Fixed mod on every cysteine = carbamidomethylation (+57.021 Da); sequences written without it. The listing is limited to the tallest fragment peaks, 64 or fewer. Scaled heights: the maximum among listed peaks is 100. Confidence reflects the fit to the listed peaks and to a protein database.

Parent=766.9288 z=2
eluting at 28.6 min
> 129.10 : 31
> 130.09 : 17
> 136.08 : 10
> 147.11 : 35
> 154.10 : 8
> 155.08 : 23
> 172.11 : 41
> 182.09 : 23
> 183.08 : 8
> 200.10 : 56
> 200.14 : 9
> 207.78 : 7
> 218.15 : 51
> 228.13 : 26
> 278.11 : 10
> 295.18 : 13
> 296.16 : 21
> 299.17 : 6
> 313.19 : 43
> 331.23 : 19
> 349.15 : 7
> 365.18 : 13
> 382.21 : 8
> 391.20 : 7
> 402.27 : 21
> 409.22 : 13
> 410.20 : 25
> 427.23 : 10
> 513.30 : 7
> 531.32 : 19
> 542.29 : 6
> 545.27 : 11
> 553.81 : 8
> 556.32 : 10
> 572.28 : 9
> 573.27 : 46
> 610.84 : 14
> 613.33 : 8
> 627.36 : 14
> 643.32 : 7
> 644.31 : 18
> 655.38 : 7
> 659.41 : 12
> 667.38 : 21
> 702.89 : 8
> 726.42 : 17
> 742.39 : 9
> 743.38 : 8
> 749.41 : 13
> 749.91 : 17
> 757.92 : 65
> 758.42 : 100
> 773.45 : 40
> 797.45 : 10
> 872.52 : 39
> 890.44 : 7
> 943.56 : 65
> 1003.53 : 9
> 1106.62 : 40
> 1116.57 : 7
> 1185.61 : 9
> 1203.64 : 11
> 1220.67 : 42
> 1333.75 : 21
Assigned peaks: 129.10 y1-H2O | 130.09 y1-NH3 | 136.08 imm(Y) | 147.11 y1 | 172.11 a2 | 182.09 b2-H2O | 183.08 b2-NH3 | 200.10 b2 | 218.15 y2 | 228.13 internal-LN | 278.11 internal-NY | 295.18 b3-H2O | 296.16 b3-NH3 | 299.17 internal-ALN | 313.19 b3 | 331.23 y3 | 349.15 internal-NYA | 391.20 internal-LNY | 402.27 y4 | 409.22 b4-H2O | 410.20 b4-NH3 | 427.23 b4 | 513.30 y5-H2O | 531.32 y5 | 553.81 y10²⁺ | 572.28 b5-H2O | 573.27 b5-NH3 | 610.84 y11²⁺ | 643.32 b6-H2O | 644.31 b6-NH3 | 659.41 y6 | 667.38 y12²⁺ | 702.89 y13²⁺ | 742.39 b7-H2O | 743.38 b7-NH3 | 757.92 p-H2O²⁺ | 758.42 p-NH3²⁺ | 773.45 y7 | 872.52 y8 | 943.56 y9 | 1106.62 y10 | 1203.64 y11-NH3 | 1220.67 y11 | 1333.75 y12
Candidates, best first:
1. QALNYAVNKEALAK (high, 99%)
Mods: none
Formula: C68H113N19O21
Monoisotopic mass: 1531.8358 Da
Matched intensity: 84%
Residues whose order the peaks leave open: none

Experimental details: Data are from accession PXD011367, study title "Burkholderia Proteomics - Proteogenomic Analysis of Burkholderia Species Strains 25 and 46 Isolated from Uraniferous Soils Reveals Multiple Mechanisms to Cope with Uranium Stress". This one is from Burkholderia sp. H5.7(2011). Sample conditions: strain: SRS-46; genome: SAMN08567954; material: cells; treatment: untreated (no uranium); dose: 0 µM uranium; time: 1 day; medium: 4 M medium with 0.04% yeast extract. Digestion protease: trypsin. Recorded on Q Exactive.